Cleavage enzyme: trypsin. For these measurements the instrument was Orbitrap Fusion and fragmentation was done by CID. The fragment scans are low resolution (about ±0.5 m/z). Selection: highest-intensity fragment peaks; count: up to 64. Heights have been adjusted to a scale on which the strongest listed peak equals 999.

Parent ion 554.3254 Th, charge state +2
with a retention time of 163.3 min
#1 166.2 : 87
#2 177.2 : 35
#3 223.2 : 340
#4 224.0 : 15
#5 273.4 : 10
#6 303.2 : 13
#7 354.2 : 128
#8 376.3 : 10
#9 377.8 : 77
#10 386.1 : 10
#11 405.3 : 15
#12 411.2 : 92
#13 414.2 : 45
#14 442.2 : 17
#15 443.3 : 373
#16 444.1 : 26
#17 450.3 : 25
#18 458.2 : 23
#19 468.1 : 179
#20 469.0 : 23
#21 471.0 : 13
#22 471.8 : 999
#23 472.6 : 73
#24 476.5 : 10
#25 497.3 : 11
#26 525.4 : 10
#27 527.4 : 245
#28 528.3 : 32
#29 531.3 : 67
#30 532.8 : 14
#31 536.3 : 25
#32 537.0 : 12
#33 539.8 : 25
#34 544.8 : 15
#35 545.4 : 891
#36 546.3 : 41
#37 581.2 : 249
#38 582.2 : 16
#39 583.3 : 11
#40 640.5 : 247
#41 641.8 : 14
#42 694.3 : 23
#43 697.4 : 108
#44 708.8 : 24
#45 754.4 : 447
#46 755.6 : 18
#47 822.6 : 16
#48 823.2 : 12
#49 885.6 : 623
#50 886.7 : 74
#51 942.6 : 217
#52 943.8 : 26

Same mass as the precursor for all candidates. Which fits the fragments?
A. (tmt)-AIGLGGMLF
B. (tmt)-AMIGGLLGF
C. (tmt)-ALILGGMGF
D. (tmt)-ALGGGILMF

Answer: C

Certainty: 99%
Matched peaks: 166.2 y1 | 223.2 y2 | 354.2 y3 | 411.2 y4 | 414.2 b2 | 450.3 y5-H2O | 468.1 y5 | 469.0 y5 13C | 527.4 b3 | 528.3 b3 13C | 545.4 p-H2O²⁺ | 581.2 y6 | 582.2 y6 13C | 640.5 b4 | 694.3 y7 | 697.4 b5 | 754.4 b6 | 755.6 b6 13C | 885.6 b7 | 886.7 b7 13C | 942.6 b8